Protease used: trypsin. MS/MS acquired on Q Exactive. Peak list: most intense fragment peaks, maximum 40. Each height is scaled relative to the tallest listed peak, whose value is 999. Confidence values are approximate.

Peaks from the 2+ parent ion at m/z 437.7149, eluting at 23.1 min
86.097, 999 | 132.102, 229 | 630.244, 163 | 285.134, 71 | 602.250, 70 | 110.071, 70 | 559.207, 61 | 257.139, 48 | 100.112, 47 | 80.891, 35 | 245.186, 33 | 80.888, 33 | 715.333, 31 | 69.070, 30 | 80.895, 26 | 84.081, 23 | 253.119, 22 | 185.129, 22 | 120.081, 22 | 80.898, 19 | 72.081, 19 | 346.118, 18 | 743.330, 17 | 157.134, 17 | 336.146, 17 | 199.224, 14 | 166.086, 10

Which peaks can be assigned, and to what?
- 86.097: immonium L/I
- 110.071: immonium H
- 120.081: immonium F
- 132.102: y1
- 157.134: internal-AL-CO
- 185.129: internal-AL
- 245.186: y2
- 257.139: a2
- 285.134: b2
- 346.118: internal-C(cam)GGA
- 559.207: b5
- 602.250: a6
- 630.244: b6
- 715.333: a7
- 743.330: b7

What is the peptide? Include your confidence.
HFC(cam)GGALI, 0.95

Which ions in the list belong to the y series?
y1 and y2.